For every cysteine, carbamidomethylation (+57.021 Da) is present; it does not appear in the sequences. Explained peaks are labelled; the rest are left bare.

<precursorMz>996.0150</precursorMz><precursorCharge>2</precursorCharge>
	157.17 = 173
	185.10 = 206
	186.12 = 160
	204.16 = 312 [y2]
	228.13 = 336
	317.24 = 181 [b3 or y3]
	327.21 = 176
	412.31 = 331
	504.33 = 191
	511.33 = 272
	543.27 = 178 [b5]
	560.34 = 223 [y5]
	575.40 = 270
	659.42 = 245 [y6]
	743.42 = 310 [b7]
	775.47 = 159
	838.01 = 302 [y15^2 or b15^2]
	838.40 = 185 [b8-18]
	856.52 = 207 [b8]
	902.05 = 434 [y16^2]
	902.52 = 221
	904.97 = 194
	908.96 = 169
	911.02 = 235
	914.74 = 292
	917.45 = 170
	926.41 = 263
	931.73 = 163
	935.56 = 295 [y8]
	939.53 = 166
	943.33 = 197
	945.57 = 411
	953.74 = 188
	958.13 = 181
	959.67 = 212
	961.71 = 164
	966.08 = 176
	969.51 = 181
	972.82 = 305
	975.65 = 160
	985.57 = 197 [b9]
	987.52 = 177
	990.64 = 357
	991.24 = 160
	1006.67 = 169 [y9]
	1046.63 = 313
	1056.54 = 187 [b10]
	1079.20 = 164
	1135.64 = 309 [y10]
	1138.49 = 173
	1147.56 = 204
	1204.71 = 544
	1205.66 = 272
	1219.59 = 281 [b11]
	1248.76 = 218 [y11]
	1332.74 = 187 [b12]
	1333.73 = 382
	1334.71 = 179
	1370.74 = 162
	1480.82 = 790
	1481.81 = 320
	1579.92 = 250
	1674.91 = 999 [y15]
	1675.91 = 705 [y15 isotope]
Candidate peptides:
1. GMKPEEALEAYIVNELGK | 99%
Modified residues: none; Chemical formula: C88H143N21O29S; Calculated mass: 1990.0081 Da; Bond coverage: 11 of 17; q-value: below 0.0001; Protein: Multifunctional fusion protein (rpo1C, A9A460); Position in protein: 686-703; Measured neutral mass: 1990.015 Da

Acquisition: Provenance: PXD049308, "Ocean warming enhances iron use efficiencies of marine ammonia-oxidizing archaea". The sample was sourced from Nitrosopumilus maritimus SCM1. Experimental condition: strain: SCM1; material: whole cells; medium: trace metal clean medium with 1 mM ammonia. Protein cleavage by trypsin. MS used: Orbitrap Fusion. MS2 resolution: low (0.5 m/z tolerance).